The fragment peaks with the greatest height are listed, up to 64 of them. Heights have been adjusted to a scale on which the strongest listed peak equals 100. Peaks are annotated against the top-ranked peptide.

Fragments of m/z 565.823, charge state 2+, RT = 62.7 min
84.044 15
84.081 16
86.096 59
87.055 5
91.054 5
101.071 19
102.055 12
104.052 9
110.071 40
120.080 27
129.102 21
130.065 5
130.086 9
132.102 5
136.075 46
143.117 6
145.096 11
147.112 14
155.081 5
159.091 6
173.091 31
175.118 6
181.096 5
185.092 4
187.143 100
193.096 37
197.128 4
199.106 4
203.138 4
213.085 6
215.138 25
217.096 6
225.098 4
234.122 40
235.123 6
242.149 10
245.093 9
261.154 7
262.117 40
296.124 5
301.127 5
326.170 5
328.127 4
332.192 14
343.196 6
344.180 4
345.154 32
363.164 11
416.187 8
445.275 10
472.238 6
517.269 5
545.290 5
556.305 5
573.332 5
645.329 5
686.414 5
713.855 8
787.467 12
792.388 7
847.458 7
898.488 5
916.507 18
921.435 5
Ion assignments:
84.044,imm E-H2O
84.081,imm K-NH3
86.096,imm L/I
87.055,imm N
101.071,imm Q
102.055,imm E
129.102,y1-H2O
130.086,y1-NH3
147.112,y1
187.143,a2
197.128,b2-H2O
215.138,b2
261.154,y2
326.170,b3-H2O
332.192,y3
343.196,internal-TLQ
344.180,b3
445.275,y4
472.238,internal-ETLQ
556.305,y5-NH3
573.332,y5
686.414,y6
787.467,y7
898.488,y8-H2O
916.507,y8
Plausible peptides:
  TLETLQIANK (99%)
Elemental formula: C49H87N13O17
Backbone bonds with an ion: 8 of 9
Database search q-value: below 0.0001

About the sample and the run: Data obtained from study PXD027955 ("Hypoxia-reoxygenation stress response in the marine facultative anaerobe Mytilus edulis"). Sample source (organism): Mytilus edulis. The sample: material: digestive gland mitochondria; extract: phosphoprotein enrichment; treatment: hypoxia-reoxygenation (10 min anoxia, 15 min reoxygenation). Protease: trypsin. The peptides were measured on Q Exactive.